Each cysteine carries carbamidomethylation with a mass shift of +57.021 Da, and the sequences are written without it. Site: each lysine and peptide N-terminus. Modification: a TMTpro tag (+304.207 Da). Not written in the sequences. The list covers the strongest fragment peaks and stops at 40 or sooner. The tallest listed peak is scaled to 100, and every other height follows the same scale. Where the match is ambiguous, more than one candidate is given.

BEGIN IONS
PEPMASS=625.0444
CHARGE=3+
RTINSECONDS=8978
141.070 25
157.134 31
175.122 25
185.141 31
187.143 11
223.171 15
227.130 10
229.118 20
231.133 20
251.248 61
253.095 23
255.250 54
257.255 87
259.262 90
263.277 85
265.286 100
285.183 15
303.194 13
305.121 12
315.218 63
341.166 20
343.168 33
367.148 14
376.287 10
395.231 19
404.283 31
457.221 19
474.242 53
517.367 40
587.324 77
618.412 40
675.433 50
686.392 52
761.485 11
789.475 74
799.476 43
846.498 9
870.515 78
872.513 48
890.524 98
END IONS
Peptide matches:
* VLTGNTIALVLGGGGAR: very high, 99%
Modifications: only the fixed ones; Chemical formula: C76[13C]7H146N22[15N]2O24; Monoisotopic mass: 1872.1117 Da; Bond coverage: 11 of 16; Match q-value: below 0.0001; Measured neutral mass: 1872.111 Da
Annotation:
343.168  y(4)-NH3
376.287  a(1)
404.283  b(1)
474.242  y(6)
517.367  b(2)
587.324  y(7)
618.412  b(3)
675.433  b(4)
686.392  y(8)
761.485  a(5)
789.475  b(5)
799.476  y(9)
870.515  y(10)
872.513  b(6)-H2O
890.524  b(6)

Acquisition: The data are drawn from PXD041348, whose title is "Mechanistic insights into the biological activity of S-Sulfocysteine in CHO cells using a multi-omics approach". The sample is from Cricetulus griseus. Experimental condition: run type: fraction series; strain: CHO-K1 GS; material: cells; extract: tryptic peptides, high pH reversed-phase fraction; fraction: fraction 4. Protease used: trypsin. Instrument: timsTOF Pro.